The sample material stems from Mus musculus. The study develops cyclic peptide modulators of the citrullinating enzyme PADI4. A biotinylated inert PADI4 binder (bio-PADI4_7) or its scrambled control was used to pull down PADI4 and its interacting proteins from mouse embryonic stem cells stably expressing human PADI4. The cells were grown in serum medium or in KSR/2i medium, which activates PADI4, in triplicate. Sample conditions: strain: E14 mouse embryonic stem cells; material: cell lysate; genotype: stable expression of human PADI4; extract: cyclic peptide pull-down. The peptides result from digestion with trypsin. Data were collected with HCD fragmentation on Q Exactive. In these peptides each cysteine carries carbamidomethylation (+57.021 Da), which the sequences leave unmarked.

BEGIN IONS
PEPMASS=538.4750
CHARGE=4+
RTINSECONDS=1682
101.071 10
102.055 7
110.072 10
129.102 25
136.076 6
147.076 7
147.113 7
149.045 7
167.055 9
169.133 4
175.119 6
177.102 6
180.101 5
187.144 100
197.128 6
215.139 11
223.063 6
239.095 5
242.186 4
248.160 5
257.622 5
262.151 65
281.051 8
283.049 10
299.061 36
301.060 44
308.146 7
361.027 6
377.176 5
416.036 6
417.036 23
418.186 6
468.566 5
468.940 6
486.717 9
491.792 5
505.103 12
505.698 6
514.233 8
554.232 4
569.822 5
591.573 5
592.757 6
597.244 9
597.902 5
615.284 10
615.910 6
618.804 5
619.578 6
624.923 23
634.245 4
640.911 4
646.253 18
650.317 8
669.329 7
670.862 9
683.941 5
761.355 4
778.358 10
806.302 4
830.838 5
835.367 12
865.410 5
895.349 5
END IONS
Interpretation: TLM[Oxidation]ECCRPDHGYTHDSR
Confidence: very high
Other candidates: none
Molecular formula: C85H131N29O31S3; Precursor error: -0.9 ppm; Backbone bonds with an ion: 13 of 16; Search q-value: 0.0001; Neutral mass: 2149.871 Da
Fragment ions:
102.055	imm E
110.072	imm H
136.076	imm Y
175.119	y1
187.144	a2
197.128	b2-H2O
215.139	b2
257.622	y4 2+
262.151	y2
308.146	y5 2+
377.176	y3
418.186	y7 2+
486.717	y8 2+
514.233	y4
554.232	y13 3+
592.757	y10 2+
597.244	y14 3+
615.284	y5
646.253	y15 3+
683.941	y16 3+
778.358	y6
830.838	y13 2+
835.367	y7
895.349	y14 2+